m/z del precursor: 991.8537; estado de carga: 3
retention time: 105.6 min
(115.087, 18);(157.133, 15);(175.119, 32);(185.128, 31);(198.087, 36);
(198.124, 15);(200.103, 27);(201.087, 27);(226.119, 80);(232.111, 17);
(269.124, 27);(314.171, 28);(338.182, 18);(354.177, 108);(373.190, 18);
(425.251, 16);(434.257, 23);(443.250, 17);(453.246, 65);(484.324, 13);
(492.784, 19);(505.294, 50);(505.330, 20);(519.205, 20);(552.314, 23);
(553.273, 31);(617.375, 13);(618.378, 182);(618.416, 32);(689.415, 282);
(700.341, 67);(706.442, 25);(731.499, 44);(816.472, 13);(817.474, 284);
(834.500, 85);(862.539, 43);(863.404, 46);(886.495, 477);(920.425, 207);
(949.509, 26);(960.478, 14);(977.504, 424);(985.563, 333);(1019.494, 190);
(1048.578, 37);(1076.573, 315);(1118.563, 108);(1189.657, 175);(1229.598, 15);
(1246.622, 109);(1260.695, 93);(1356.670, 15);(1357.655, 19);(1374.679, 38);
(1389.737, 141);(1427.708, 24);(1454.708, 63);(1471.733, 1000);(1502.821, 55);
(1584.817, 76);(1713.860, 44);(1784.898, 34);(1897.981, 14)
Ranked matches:
* (tmtpro)-EALAQC(cam)VLAEIPQQVVGYFNTYR - 99%
Modifications: a TMTpro tag on the N-terminus and carbamidomethylation on C6
Mass error: +0.1 ppm
Bond coverage: 21 of 22
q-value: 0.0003
Source protein: Copine 3 (Cpne3, D3ZLA3)
Location: 596-618
Taxon: Rattus norvegicus
Measured neutral mass: 2972.539 Da
Order not shown by the fragments: N20-T21
Labelled peaks: 175.119 (y1) | 338.182 (y2) | 553.273 (y4) | 700.341 (y5) | 863.404 (y6) | 920.425 (y7) | 1019.494 (y8) | 1118.563 (y9) | 1246.622 (y10) | 1374.679 (y11) | 1471.733 (y12) | 1584.817 (y13) | 1713.860 (y14) | 1784.898 (y15) | 1897.981 (y16) | 434.257 (b1) | 505.294 (b2) | 618.378 (b3) | 689.415 (b4) | 817.474 (b5) | 977.504 (b6) | 1076.573 (b7) | 1189.657 (b8) | 1260.695 (b9) | 1389.737 (b10) | 1502.821 (b11) | 1229.598 (y10-NH3) | 1356.670 (y11-H2O) | 1357.655 (y11-NH3) | 1454.708 (y12-NH3) | 960.478 (b6-NH3) | 949.509 (a6) | 1048.578 (a7) | 157.133 (int(AL-CO)) | 185.128 (int(AL)) | 198.124 (int(PQ-CO)) | 200.103 (int(AQ)) | 201.087 (int(AE)) | 226.119 (int(PQ)) | 314.171 (int(LAE)) | 354.177 (int(PQQ)) | 373.190 (int(C(cam)VL)) | 453.246 (int(PQQV)) | 552.314 (int(PQQVV))

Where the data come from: Sample from Rattus norvegicus. Sample details: material: hippocampus; time: young adult (8 weeks old at start); tmt mix: ethanol gavage and water gavage rats; fraction: 15. Protein cleavage by trypsin. Acquisition instrument: Q Exactive HF.